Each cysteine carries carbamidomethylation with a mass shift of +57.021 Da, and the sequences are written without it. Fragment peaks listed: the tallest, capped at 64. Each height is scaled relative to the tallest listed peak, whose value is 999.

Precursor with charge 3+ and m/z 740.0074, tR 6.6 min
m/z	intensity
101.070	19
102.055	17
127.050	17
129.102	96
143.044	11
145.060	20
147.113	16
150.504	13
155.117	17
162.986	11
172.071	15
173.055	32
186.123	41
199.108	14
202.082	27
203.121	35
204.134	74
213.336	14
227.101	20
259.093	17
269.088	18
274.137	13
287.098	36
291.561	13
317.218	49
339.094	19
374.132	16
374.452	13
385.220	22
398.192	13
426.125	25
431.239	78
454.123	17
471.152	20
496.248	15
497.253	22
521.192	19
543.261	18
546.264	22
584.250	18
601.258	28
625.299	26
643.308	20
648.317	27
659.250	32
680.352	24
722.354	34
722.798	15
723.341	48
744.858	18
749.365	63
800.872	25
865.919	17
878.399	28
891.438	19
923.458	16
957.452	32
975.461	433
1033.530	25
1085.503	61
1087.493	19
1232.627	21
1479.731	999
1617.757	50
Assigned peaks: 147.113 = y1 +K, 204.134 = y2 +G, 317.218 = y3 +L, 648.317 = y6 +SED, 749.365 = y7 +T, 878.399 = y8 +E, 975.461 = y9 +P, 744.858 = y14²⁺, 1617.757 = y15 +E, 865.919 = y16²⁺ +L, 173.055 = b2 +DG, 287.098 = b3 +N, 374.132 = b4 +S, 601.258 = b6 +NL, 129.102 = y1-H2O, 186.123 = y2-H2O, 957.452 = y9-H2O, 1085.503 = y10-H2O, 543.261 = y10-H2O²⁺, 800.872 = y15-NH3²⁺, 269.088 = b3-H2O, 471.152 = b5-NH3, 145.060 = a2, 385.220 = int(AGKQ), 659.250 = int(PETSED), 101.070 = imm(Q), 102.055 = imm(E)
Peptide: DGNSNLEEAGKQPETSEDLGK
Confidence: confident
Runners-up: nothing close
Elemental formula: C89H144N26O40 | Monoisotopic mass: 2217.0033 Da | Share of listed intensity explained: 43% | Bond coverage: 13 of 20 | Measured neutral mass: 2217.000 Da | Residues whose order the peaks leave open: D1-G2, E8-Q12, S16-D18

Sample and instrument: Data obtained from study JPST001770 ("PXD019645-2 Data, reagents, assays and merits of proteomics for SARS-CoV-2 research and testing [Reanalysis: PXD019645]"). The protease used was trypsin. Spectra were acquired on Orbitrap Fusion Lumos.